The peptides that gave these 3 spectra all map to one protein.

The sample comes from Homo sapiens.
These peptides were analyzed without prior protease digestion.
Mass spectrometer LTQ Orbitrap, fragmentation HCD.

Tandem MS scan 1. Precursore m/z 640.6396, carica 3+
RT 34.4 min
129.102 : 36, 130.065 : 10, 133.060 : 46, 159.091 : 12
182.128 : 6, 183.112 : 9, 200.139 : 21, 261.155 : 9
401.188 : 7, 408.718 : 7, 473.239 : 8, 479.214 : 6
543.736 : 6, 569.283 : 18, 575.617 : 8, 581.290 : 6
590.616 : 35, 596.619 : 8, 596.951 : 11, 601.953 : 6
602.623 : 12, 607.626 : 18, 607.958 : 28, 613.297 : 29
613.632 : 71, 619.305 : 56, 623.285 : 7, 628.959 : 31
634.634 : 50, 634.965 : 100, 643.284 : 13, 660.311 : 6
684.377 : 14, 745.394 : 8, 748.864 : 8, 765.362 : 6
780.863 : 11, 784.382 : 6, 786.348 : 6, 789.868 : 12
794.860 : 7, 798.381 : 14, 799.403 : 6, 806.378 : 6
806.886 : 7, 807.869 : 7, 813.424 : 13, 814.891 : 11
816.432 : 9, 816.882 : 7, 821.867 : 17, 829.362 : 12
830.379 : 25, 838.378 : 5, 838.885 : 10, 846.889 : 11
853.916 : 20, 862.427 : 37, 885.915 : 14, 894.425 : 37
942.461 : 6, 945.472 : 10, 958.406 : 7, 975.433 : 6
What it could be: {"QVM(ox)REWEEAERQAKN": "99%"}
Fragment annotation: 133.060 -> y1; 261.155 -> y2; 745.394 -> y6; 816.432 -> y7; 408.718 -> y7(2+); 945.472 -> y8; 473.239 -> y8(2+); 846.889 -> y13(2+); 660.311 -> b5; 975.433 -> b7; 794.860 -> b12(2+); 830.379 -> b13(2+); 894.425 -> b14(2+); 799.403 -> y7-NH3; 814.891 -> y13-CH4SO(2+); 838.378 -> y13-NH3(2+); 643.284 -> b5-NH3; 829.362 -> b6-NH3; 958.406 -> b7-NH3; 479.214 -> b7-H2O(2+); 543.736 -> b8-H2O(2+); 786.348 -> b12-NH3(2+); 821.867 -> b13-NH3(2+); 885.915 -> b14-NH3(2+); 200.139 -> a2; 619.305 -> parent-CH4SO(3+); 634.634 -> parent-H2O(3+); 634.965 -> parent-NH3(3+); 159.091 -> W immonium; 838.885 -> y13-NH3(2+) isotope

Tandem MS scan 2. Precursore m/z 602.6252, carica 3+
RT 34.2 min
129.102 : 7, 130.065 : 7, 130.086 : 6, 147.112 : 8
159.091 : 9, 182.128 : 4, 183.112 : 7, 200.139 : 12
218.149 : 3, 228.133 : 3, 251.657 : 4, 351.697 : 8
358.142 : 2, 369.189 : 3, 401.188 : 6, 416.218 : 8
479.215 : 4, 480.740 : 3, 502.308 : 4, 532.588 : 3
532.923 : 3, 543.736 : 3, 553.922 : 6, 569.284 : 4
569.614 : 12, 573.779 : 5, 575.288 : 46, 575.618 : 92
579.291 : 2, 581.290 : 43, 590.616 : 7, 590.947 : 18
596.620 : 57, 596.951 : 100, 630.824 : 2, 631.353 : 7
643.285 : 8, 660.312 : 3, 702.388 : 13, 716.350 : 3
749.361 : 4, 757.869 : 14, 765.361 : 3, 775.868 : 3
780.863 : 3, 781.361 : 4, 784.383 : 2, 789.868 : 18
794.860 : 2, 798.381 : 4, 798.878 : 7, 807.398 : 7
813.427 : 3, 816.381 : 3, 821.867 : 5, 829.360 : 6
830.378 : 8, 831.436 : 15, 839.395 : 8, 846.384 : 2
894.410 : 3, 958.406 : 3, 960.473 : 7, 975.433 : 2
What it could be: {"QVM(ox)REWEEAERQAK": "99%"}
Fragment annotation: 147.112 -> y1; 218.149 -> y2; 502.308 -> y4; 251.657 -> y4(2+); 631.353 -> y5; 702.388 -> y6; 351.697 -> y6(2+); 831.436 -> y7; 416.218 -> y7(2+); 960.473 -> y8; 480.740 -> y8(2+); 573.779 -> y9(2+); 716.350 -> y11(2+); 789.868 -> y12(2+); 839.395 -> y13(2+); 228.133 -> b2; 660.312 -> b5; 846.384 -> b6; 975.433 -> b7; 794.860 -> b12(2+); 830.378 -> b13(2+); 129.102 -> y1-H2O; 130.086 -> y1-NH3; 813.427 -> y7-H2O; 757.869 -> y12-CH4SO(2+); 780.863 -> y12-H2O(2+); 781.361 -> y12-NH3(2+); 807.398 -> y13-CH4SO(2+); 358.142 -> b3-NH3; 643.285 -> b5-NH3; 829.360 -> b6-NH3; 958.406 -> b7-NH3; 479.215 -> b7-H2O(2+); 543.736 -> b8-H2O(2+); 821.867 -> b13-NH3(2+); 200.139 -> a2; 581.290 -> parent-CH4SO(3+); 596.620 -> parent-H2O(3+); 596.951 -> parent-NH3(3+); 159.091 -> W immonium

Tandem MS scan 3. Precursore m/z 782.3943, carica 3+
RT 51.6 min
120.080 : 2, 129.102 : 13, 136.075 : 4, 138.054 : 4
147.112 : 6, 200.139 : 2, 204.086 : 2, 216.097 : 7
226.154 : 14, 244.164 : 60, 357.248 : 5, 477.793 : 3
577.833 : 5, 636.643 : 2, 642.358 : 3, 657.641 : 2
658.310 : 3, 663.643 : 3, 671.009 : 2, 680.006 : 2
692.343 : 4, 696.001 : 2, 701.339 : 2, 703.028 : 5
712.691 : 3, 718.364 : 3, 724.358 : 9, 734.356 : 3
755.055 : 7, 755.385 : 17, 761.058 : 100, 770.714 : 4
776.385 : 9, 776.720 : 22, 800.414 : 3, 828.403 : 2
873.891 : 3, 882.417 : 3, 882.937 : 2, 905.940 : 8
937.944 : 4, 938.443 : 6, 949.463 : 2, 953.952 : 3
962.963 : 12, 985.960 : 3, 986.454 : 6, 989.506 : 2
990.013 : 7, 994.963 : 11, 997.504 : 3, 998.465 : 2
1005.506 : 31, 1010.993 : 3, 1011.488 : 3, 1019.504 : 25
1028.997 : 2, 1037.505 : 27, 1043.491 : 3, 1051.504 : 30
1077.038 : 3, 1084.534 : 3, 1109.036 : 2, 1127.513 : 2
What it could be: {"SQVM(ox)REWEEAERQAKNLPK": "99%"}
Fragment annotation: 147.112 -> y1; 244.164 -> y2; 357.248 -> y3; 477.793 -> y8(2+); 577.833 -> y10(2+); 642.358 -> y11(2+); 216.097 -> b2; 873.891 -> b14(2+); 937.944 -> b15(2+); 994.963 -> b16(2+); 1051.504 -> b17(2+); 129.102 -> y1-H2O; 226.154 -> y2-H2O; 998.465 -> b8-CH4SO; 1127.513 -> b9-CH4SO; 985.960 -> b16-H2O(2+); 986.454 -> b16-NH3(2+); 761.058 -> parent-CH4SO(3+); 776.385 -> parent-H2O(3+); 776.720 -> parent-NH3(3+); 938.443 -> b15(2+) isotope

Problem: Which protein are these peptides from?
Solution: Amyloid-beta precursor protein (APP, P05067).

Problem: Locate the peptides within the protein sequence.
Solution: SQVMREWEEAERQAKNLPK (407-425), QVMREWEEAERQAK (408-421), QVMREWEEAERQAKN (408-422).

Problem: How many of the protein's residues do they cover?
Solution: The peptides cover 19 of the 770 residues, i.e. 2%.